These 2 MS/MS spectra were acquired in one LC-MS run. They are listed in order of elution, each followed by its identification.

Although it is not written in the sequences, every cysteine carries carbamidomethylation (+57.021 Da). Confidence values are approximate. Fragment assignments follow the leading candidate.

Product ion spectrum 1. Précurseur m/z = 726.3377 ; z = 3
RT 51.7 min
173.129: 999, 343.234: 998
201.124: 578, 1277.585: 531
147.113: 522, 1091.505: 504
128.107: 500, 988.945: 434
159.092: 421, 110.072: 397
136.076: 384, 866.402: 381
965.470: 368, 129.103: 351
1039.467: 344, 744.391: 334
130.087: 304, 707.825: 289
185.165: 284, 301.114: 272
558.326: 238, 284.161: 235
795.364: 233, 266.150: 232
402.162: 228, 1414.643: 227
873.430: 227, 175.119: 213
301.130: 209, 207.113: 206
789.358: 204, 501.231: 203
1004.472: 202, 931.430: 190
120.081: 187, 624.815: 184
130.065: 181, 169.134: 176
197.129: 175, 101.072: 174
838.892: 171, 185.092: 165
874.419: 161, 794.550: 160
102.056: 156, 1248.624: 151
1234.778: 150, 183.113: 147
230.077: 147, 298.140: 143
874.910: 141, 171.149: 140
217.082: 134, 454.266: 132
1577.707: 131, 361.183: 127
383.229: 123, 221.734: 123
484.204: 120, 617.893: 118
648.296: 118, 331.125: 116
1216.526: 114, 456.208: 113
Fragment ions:
173.129	a2+
343.234	y3+
201.124	b2+
1277.585	y11+
147.113	y1+
1091.505	y10+
988.945	y17++
159.092	Imm-W
110.072	Imm-H
136.076	Imm-Y
129.103	y1-H2O+
1039.467	y18++
744.391	y7+
130.087	y1-NH3+
707.825	y12++
301.114	int(DNA)
558.326	y5+
402.162	int(TDNA)
1414.643	y12+
873.430	y8+
301.130	int(YH)
789.358	y13++
501.231	b5+
1004.472	y9+
931.430	y16++
169.134	int(PV-CO)
197.129	int(PV)
101.072	Imm-Q
838.892	y14++
102.056	Imm-E
183.113	b2-H2O+
230.077	int(DN)
298.140	b3-H2O+
217.082	int(TD)
454.266	y4-NH3+
1577.707	y13+
484.204	b5-NH3+
331.125	int(TDN)
Possible peptides: {"VTDNAVYHWSMEGESQPVK": "secure"}
Elemental formula: C95H141N25O32S; Precursor mass error: +0.8 ppm; Organism: Homo sapiens

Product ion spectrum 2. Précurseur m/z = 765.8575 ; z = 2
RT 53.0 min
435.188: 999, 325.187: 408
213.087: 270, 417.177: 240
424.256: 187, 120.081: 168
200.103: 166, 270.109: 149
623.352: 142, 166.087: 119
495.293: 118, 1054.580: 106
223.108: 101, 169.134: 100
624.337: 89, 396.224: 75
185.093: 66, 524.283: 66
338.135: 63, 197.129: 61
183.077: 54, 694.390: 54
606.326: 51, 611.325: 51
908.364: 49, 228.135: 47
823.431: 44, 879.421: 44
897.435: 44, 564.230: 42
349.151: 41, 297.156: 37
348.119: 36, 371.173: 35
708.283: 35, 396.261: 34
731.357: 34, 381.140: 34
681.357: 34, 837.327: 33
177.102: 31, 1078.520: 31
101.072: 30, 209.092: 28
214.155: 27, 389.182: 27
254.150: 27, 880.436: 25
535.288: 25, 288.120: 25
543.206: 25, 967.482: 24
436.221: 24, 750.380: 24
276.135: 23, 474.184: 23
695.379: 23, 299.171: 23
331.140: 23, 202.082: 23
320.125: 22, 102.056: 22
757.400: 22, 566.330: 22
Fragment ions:
435.188	y4+
325.187	int(QPV)
213.087	int(PD)
417.177	y4-H2O+
424.256	int(PVQV)
120.081	Imm-F
200.103	b2+
270.109	int(PDG)
623.352	b6+
166.087	y1+
495.293	int(PVQVA)
223.108	y2+
169.134	int(PV-CO)
624.337	int(PVQVAE)
396.224	b4+
185.093	int(PD-CO)
524.283	b5+
338.135	y3+
197.129	int(PV)
183.077	b2-NH3+
694.390	b7+
606.326	b6-NH3+
908.364	y9+
228.135	int(VQ)
823.431	b8+
564.230	y5+
297.156	b3+
708.283	y7+
837.327	y8+
1078.520	b11-H2O+
101.072	Imm-Q
967.482	b10+
299.171	int(QVA)
320.125	y3-H2O+
102.056	Imm-E
Possible peptides: {"AQPVQVAEGSEPDGF": "secure"}
Elemental formula: C66H99N17O25; Precursor mass error: +0.4 ppm; Organism: Homo sapiens

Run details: The material is from Homo sapiens. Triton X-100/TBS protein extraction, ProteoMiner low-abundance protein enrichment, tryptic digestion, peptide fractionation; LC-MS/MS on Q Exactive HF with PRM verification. The sample: material: kidney tissue; method: LC-MS/MS, Q Exactive HF. The technique used to fragment the peptides was HCD.